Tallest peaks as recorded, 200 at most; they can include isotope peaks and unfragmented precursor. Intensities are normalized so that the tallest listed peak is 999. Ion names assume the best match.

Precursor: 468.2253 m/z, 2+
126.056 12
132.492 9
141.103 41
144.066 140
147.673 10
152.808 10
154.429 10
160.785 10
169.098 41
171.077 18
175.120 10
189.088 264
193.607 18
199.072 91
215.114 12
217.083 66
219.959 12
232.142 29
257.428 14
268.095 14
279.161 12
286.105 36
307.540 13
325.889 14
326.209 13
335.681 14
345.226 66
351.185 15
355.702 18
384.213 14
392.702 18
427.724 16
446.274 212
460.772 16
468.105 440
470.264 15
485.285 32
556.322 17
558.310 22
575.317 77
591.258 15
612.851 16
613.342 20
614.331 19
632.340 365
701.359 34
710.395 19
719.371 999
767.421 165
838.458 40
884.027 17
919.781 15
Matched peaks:
175.120: y1 +R
232.142: y2 +G
345.226: y3 +L
446.274: y4 +T
575.317: y5 +E
632.340: y6 +G
719.371: y7 +S
217.083: b2 +DT
215.114: y2-NH3
614.331: y6-H2O
701.359: y7-H2O
351.185: y7-H2O++
199.072: b2-H2O
286.105: b3-H2O
189.088: a2
Candidate: DTSGETLGR
Estimated confidence: near certain, 99%
Modified residues: none
Elemental formula: C36H62N12O17
Calculated mass: 934.4356 Da
Mass error: +0.5 ppm
Matched intensity: 63%
Cleavages seen: 7 of 8
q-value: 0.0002
Measured neutral mass: 934.436 Da
Order taken from the database: D1-T2

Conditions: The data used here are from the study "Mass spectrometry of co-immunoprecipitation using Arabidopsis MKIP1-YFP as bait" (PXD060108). Source organism: Arabidopsis thaliana. Experimental condition: strain: Col-0; extract: anti-YFP co-immunoprecipitate. Proteins were cut into peptides with trypsin. Instrument of acquisition: Q Exactive. Peaks come from MaxQuant's processed lists, in which most multiply charged fragments are given as 1+.